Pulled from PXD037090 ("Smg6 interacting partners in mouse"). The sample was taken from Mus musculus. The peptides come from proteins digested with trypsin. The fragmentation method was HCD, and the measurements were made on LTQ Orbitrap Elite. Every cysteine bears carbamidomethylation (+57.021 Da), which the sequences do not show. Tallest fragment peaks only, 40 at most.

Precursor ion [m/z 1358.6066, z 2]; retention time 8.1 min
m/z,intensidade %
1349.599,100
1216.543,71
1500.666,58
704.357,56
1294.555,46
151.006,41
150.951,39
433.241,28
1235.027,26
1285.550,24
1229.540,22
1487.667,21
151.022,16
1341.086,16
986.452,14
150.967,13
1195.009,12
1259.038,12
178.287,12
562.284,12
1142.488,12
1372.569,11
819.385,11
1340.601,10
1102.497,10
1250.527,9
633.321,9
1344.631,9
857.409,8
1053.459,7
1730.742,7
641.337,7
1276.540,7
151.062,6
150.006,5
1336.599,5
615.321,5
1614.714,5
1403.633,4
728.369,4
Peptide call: KAQGGQASEEGADRN(+0.98)GGPGEDAAEGQTK [firm, 99%]
Bonds covered: 17 of 27
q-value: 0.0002
Measured neutral mass: 2715.199 Da
Residues whose order the peaks leave open: G4-A7, G11-D13, R14-N15, P18-E20, G25-Q26
Peak assignments:
1349.60 → prec-H2O^2
1216.54 → y(13)
1500.67 → b(15)
704.36 → y(7)
1294.56 → y(27)^2
433.24 → y(4)
1235.03 → b(26)^2
1285.55 → b(27)^2
1229.54 → b(13)
1487.67 → y(15)
986.45 → b(10)
1195.01 → y(25)^2
1259.04 → y(26)^2
562.28 → y(5)
1142.49 → b(24)^2
819.39 → y(8)
1102.50 → y(11)
1250.53 → y(26)-NH3^2
633.32 → y(6)
857.41 → b(9)
1730.74 → y(18)
641.34 → b(7)
1276.54 → b(27)-H2O^2
1614.71 → b(17)
728.37 → b(8)